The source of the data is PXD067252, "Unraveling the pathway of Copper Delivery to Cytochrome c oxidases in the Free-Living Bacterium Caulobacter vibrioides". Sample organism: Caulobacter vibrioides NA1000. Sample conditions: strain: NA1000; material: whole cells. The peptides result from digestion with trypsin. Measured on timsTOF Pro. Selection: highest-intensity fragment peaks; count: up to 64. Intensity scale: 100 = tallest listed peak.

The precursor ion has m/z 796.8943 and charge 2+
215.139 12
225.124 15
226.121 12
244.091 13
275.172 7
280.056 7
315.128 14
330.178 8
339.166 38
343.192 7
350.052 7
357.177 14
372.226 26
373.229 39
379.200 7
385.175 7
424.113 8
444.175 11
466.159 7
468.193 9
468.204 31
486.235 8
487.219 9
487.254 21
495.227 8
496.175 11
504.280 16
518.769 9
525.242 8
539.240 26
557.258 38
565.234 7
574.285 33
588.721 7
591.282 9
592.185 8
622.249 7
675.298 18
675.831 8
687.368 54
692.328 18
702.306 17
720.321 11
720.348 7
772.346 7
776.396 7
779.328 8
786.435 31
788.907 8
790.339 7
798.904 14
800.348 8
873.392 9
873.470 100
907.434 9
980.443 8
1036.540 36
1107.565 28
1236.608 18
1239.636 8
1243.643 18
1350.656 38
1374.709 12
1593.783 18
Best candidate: EINEAYSVLSDPQK (0.99)
Molecular formula: C69H109N17O26
Monoisotopic mass: 1591.7730 Da
Explained intensity: 61%
Bond coverage: 11 of 13
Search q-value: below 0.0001
Source protein: Chaperone protein DnaJ (dnaJ, P22305)
Neutral mass: 1591.774 Da
Stretches of unproven order: E1-I2, Q13-K14
Ions assigned: 215.14 (a2+) | 225.12 (b2-H2O+) | 226.12 (int(PQ)) | 244.09 (int(NE)) | 275.17 (y2+) | 315.13 (int(NEA)) | 339.17 (b3-H2O+) | 357.18 (b3+) | 372.23 (y3+) | 468.20 (b4-H2O+) | 487.25 (y4+) | 518.77 (y9++) | 557.26 (b5+) | 574.29 (y5+) | 675.83 (y12++) | 687.37 (y6+) | 692.33 (a6+) | 702.31 (b6-H2O+) | 720.32 (b6+) | 786.44 (y7+) | 873.47 (y8+) | 1036.54 (y9+) | 1107.57 (y10+) | 1236.61 (y11+) | 1350.66 (y12+)